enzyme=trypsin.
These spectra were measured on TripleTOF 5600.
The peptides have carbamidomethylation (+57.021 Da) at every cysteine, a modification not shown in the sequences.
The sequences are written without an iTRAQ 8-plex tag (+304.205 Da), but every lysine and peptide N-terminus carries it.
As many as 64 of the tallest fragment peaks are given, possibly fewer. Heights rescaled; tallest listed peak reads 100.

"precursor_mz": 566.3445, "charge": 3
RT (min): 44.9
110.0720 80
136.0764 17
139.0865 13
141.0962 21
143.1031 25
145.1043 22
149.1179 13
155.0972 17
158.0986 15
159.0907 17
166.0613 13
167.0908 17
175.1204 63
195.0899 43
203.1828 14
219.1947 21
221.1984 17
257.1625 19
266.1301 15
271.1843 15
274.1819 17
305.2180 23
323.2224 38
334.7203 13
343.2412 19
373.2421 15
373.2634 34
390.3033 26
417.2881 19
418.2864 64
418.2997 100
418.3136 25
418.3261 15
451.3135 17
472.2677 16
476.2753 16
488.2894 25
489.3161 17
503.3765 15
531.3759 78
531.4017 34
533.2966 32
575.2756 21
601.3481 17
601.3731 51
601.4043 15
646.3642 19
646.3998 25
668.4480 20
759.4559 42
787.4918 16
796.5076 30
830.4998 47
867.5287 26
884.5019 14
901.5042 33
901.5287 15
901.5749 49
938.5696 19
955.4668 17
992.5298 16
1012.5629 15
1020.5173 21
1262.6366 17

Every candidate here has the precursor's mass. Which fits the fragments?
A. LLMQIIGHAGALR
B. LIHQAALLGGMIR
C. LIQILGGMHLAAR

LIHQAALLGGMIR, choice B. Matched ions (b and y): 3 for A, 13 for B and 3 for C.

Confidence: 99%
Identified fragments:
- 110.07: imm. H
- 175.12: y1
- 334.72: b3^2+
- 390.30: a1
- 418.30: b1
- 503.38: a2
- 531.38: b2
- 533.30: y5
- 646.36: y6
- 668.45: b3
- 759.46: y7
- 796.51: b4
- 830.50: y8
- 867.53: b5
- 884.50: y9-NH3
- 901.53: y9
- 938.57: b6
- 1012.56: y10-NH3